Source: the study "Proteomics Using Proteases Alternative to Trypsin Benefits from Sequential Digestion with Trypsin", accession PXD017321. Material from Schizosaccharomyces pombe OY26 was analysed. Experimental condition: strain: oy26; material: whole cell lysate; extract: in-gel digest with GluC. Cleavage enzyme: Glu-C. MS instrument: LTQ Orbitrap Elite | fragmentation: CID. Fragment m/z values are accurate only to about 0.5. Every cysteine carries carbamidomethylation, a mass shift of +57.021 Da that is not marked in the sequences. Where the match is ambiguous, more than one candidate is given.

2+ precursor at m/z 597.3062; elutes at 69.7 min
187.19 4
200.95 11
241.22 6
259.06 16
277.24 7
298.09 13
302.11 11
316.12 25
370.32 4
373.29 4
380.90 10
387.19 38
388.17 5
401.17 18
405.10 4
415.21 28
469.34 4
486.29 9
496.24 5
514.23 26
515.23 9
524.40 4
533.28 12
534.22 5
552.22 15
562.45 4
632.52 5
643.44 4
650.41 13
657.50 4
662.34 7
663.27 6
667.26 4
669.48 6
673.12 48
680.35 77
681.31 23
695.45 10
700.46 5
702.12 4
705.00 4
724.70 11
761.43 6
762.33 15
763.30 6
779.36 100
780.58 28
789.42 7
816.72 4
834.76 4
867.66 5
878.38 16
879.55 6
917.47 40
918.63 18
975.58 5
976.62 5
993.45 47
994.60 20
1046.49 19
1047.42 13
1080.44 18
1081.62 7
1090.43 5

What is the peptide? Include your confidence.
- ISDVVKFQEE: 99%

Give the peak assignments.
779.36 = y6 | 680.35 = y5 | 993.45 = y8 | 917.47 = b8 | 387.19 = a4 | 415.21 = b4 | 514.23 = b5 | 316.12 = b3 | 681.31 = y5 M+1 | 994.60 = y8 M+1 | 1046.49 = b9 | 918.63 = b8 M+1 | 1080.44 = y9 | 878.38 = y7 | 259.06 = y2-H2O | 762.33 = y6-NH3 | 552.22 = y4 | 1047.42 = b9 M+1 | 298.09 = b3-H2O | 200.95 = b2 | 486.29 = a5 | 515.23 = b5 M+1 | 789.42 = b7 | 662.34 = y5-H2O | 1081.62 = y9 M+1 | 879.55 = y7 M+1 | 763.30 = y6-NH3 M+1 | 975.58 = y8-H2O | 496.24 = b5-H2O | 405.10 = y3

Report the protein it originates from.
Probable 5-methyltetrahydropteroyltriglutamate--homocysteine methyltransferase (met26, Q9UT19), residues 476 to 485.

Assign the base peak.
The ion observed at m/z 779.36 is y6. It represents the last 6 residues (VKFQEE), charge 1+.

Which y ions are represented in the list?
y3, y4, y5, y6, y7, y8 and y9.

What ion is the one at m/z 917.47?
Ion b8 is the peak at m/z 917.47: the first 8 residues (ISDVVKFQ), charge 1+.